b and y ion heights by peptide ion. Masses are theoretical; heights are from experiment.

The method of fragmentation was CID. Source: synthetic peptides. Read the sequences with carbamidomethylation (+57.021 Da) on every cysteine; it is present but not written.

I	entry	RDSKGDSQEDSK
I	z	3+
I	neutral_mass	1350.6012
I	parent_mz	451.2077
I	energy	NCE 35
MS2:
mz = 147.113, h = 21, ann = y1
mz = 175.090, h = 5, ann = y3^2+
mz = 234.145, h = 202, ann = y2
mz = 244.135, h = 21, ann = b4^2+
mz = 272.135, h = 27, ann = b2
mz = 330.159, h = 57, ann = b6^2+
mz = 347.156, h = 7, ann = y6^2+
mz = 349.172, h = 22, ann = y3
mz = 359.167, h = 24, ann = b3
mz = 373.675, h = 799, ann = b7^2+
mz = 404.670, h = 23, ann = y7^2+
mz = 433.180, h = 275, ann = y8^2+
mz = 437.704, h = 18, ann = b8^2+
mz = 478.214, h = 15, ann = y4
mz = 502.226, h = 24, ann = b9^2+
mz = 540.744, h = 35, ann = y10^2+
mz = 544.284, h = 4, ann = b5
mz = 559.739, h = 1000, ann = b10^2+
mz = 603.255, h = 20, ann = b11^2+
mz = 606.273, h = 8, ann = y5
mz = 659.311, h = 5, ann = b6
mz = 693.305, h = 24, ann = y6
mz = 808.332, h = 12, ann = y7
mz = 865.353, h = 12, ann = y8
$$$$

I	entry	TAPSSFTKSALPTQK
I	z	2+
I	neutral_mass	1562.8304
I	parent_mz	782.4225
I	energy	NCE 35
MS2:
mz = 270.145, h = 19, ann = b3
mz = 275.171, h = 7, ann = y2
mz = 357.177, h = 26, ann = b4
mz = 376.219, h = 22, ann = y3
mz = 410.714, h = 43, ann = b8^2+
mz = 444.209, h = 17, ann = b5
mz = 454.230, h = 21, ann = b9^2+
mz = 473.272, h = 213, ann = y4
mz = 487.287, h = 26, ann = y9^2+
mz = 546.290, h = 31, ann = b11^2+
mz = 586.356, h = 79, ann = y5
mz = 591.277, h = 28, ann = b6
mz = 604.338, h = 79, ann = y11^2+
mz = 645.340, h = 31, ann = b13^2+
mz = 657.393, h = 80, ann = y6
mz = 692.325, h = 49, ann = b7
mz = 696.380, h = 1000, ann = y13^2+
mz = 709.370, h = 25, ann = b14^2+
mz = 731.899, h = 59, ann = y14^2+
mz = 744.425, h = 143, ann = y7
mz = 820.420, h = 10, ann = b8
mz = 872.520, h = 48, ann = y8
mz = 907.452, h = 20, ann = b9
mz = 973.568, h = 73, ann = y9
mz = 978.489, h = 26, ann = b10
mz = 1091.573, h = 181, ann = b11
mz = 1120.636, h = 75, ann = y10
mz = 1188.626, h = 20, ann = b12
mz = 1207.668, h = 22, ann = y11
mz = 1289.674, h = 27, ann = b13
mz = 1294.700, h = 23, ann = y12
mz = 1391.753, h = 56, ann = y13
mz = 1417.732, h = 25, ann = b14
mz = 1462.790, h = 1, ann = y14
$$$$

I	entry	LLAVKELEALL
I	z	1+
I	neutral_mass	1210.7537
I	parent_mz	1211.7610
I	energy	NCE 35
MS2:
mz = 397.281, h = 9, ann = b4
mz = 445.266, h = 1, ann = y4
mz = 525.376, h = 17, ann = b5
mz = 558.350, h = 1, ann = y5
mz = 654.419, h = 50, ann = b6
mz = 687.392, h = 1, ann = y6
mz = 767.503, h = 84, ann = b7
mz = 815.487, h = 25, ann = y7
mz = 896.545, h = 174, ann = b8
mz = 914.556, h = 12, ann = y8
mz = 967.582, h = 336, ann = b9
mz = 985.593, h = 15, ann = y9
mz = 1080.666, h = 1000, ann = b10
mz = 1098.677, h = 13, ann = y10
$$$$

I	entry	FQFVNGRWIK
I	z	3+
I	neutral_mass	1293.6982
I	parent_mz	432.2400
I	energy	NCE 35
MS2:
mz = 147.113, h = 5, ann = y1
mz = 260.197, h = 9, ann = y2
mz = 276.134, h = 135, ann = b2
mz = 301.692, h = 1, ann = y4^2+
mz = 330.203, h = 1, ann = y5^2+
mz = 387.224, h = 17, ann = y6^2+
mz = 423.203, h = 16, ann = b3
mz = 436.759, h = 3, ann = y7^2+
mz = 446.276, h = 1, ann = y3
mz = 510.293, h = 1000, ann = y8^2+
mz = 518.262, h = 4, ann = b8^2+
mz = 522.271, h = 2, ann = b4
mz = 574.322, h = 117, ann = y9^2+
mz = 574.804, h = 117, ann = b9^2+
mz = 602.377, h = 1, ann = y4
mz = 636.314, h = 1, ann = b5
mz = 659.399, h = 14, ann = y5
mz = 773.442, h = 5, ann = y6
mz = 1019.578, h = 1, ann = y8
mz = 1035.516, h = 1, ann = b8
$$$$

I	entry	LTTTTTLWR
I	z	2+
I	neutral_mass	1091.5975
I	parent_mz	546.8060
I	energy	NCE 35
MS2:
mz = 175.119, h = 53, ann = y1
mz = 215.139, h = 238, ann = b2
mz = 288.169, h = 78, ann = y4^2+
mz = 316.187, h = 77, ann = b3
mz = 361.198, h = 298, ann = y2
mz = 389.216, h = 45, ann = y6^2+
mz = 417.234, h = 133, ann = b4
mz = 439.740, h = 152, ann = y7^2+
mz = 474.282, h = 198, ann = y3
mz = 490.264, h = 981, ann = y8^2+
mz = 518.282, h = 694, ann = b5
mz = 575.330, h = 430, ann = y4
mz = 619.330, h = 102, ann = b6
mz = 676.378, h = 322, ann = y5
mz = 732.414, h = 122, ann = b7
mz = 777.425, h = 290, ann = y6
mz = 878.473, h = 1000, ann = y7
mz = 918.493, h = 90, ann = b8
mz = 979.521, h = 105, ann = y8
$$$$